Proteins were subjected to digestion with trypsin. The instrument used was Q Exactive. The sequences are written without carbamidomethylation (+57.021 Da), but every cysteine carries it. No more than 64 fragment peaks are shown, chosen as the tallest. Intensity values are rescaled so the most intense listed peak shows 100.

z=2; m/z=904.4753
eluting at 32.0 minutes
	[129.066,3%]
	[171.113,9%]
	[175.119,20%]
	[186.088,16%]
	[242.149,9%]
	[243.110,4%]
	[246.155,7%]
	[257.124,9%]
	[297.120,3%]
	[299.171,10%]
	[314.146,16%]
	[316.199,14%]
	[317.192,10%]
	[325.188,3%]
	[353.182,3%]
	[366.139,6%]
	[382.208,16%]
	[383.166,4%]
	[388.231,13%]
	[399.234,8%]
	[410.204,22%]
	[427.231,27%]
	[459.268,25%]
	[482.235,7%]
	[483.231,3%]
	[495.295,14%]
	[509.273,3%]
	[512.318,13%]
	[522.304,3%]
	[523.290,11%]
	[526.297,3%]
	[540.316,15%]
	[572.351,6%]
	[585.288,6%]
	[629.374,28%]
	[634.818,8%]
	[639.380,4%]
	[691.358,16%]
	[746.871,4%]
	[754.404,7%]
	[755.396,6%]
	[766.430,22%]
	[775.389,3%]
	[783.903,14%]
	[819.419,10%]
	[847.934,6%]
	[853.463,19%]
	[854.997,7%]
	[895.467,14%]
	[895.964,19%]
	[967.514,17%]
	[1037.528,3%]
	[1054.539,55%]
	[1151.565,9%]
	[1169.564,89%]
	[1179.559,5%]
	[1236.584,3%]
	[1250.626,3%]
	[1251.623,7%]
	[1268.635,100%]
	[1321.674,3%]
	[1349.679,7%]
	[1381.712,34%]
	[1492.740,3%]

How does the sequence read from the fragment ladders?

A neutral mass of 1806.936 Da follows from the precursor at m/z 904.4753 with charge 2+.

Stepping through the y ions from the C-terminus, beginning from water plus a proton (19.018):
y1 175.119: +156.101 = R
y2 246.155: +71.036 = A
y3 317.192: +71.037 = A
y4 388.231: +71.039 = A
y5 459.268: +71.037 = A
y6 572.351: +113.083 = L/I
y7 629.374: +57.023 = G
y8 766.430: +137.056 = H
y9 853.463: +87.033 = S
y10 967.514: +114.051 = N
y11 1054.539: +87.025 = S
y12 1169.564: +115.025 = D
y13 1268.635: +99.071 = V
y14 1381.712: +113.077 = L/I
Beyond the last y ion, up to the whole peptide (MH+): 426.23 = residues not identified by this step

b series (read from the N-terminus; start 1.007, a proton):
b2 171.113: +170.106 = a mass that would fit A + V, or G + L/I
b3 242.149: +71.036 = A
b4 299.171: +57.022 = G
b5 427.231: +128.060 = Q
b6 540.316: +113.085 = L/I
b7 639.380: +99.064 = V
b8 754.404: +115.024 = D
b? 1179.559: +425.155 = residues not identified by this step
b? 1236.584: +57.025 = G
b? 1349.679: +113.095 = L/I

Reading, N- to C-terminus: <gap 170.106>AGQLVDSNSHGLAAAAR (unresolved stretches are given as masses). Read L as L or I.

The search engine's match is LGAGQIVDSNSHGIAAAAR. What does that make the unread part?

170.106 Da is LG, whose residues add up to 170.106.
Calculated mass 1806.934 Da; observed 1806.936 Da.

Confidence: 0.99
Fragment assignments: 129.066 (internal-GA) | 171.113 (b2) | 175.119 (y1) | 186.088 (internal-GQ) | 242.149 (b3) | 246.155 (y2) | 257.124 (internal-AGQ) | 299.171 (b4) | 314.146 (internal-GAGQ) | 317.192 (y3) | 388.231 (y4) | 399.234 (a5) | 410.204 (b5-17) | 427.231 (b5) | 459.268 (y5) | 512.318 (a6) | 522.304 (b6-18) | 523.290 (b6-17) | 540.316 (b6) | 572.351 (y6) | 585.288 (y12^2) | 629.374 (y7) | 634.818 (y13^2) | 639.380 (b7) | 691.358 (y14^2) | 746.871 (y15-17^2) | 754.404 (b8) | 755.396 (y15^2) | 766.430 (y8) | 775.389 (y16-17^2) | 783.903 (y16^2) | 819.419 (y17^2) | 847.934 (y18^2) | 853.463 (y9) | 895.467 (precursor-18^2) | 895.964 (precursor-17^2) | 967.514 (y10) | 1037.528 (y11-17) | 1054.539 (y11) | 1151.565 (y12-18) | 1169.564 (y12) | 1179.559 (b12) | 1236.584 (b13) | 1250.626 (y13-18) | 1251.623 (y13-17) | 1268.635 (y13) | 1349.679 (b14) | 1381.712 (y14) | 1492.740 (y15-17)